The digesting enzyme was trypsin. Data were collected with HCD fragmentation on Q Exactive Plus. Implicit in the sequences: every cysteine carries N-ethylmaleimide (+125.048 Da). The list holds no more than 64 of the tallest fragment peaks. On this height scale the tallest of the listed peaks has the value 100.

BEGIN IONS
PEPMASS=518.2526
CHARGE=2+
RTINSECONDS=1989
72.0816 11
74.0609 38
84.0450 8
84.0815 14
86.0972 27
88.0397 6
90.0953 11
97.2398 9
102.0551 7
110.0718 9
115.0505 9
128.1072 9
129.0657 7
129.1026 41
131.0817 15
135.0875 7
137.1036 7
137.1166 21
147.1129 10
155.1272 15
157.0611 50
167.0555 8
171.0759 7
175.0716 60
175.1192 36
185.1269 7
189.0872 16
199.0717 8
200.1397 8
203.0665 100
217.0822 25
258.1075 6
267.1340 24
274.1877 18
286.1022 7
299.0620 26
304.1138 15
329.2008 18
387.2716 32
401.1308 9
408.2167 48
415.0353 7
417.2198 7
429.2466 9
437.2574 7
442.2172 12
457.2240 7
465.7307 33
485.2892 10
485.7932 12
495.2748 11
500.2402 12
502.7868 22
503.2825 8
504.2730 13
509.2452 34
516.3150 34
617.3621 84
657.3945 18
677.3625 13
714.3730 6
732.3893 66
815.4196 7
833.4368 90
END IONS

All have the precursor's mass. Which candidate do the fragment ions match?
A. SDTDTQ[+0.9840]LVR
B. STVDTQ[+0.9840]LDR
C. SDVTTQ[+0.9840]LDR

Option A.

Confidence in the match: 0.99
Peak assignments: 72.0816 imm V; 74.0609 imm T; 86.0972 imm L/I; 88.0397 imm D; 175.0716 a2; 175.1192 y1; 189.0872 internal-DT-CO; 199.0717 internal-DT-H2O; 203.0665 b2; 217.0822 internal-DT; 274.1877 y2; 286.1022 b3-H2O; 304.1138 b3; 387.2716 y3; 401.1308 b4-H2O; 408.2167 y7-H2O++; 417.2198 y7++; 465.7307 y8-H2O++; 509.2452 prec-H2O++; 516.3150 y4; 617.3621 y5; 714.3730 y6-H2O; 732.3893 y6; 815.4196 y7-H2O; 833.4368 y7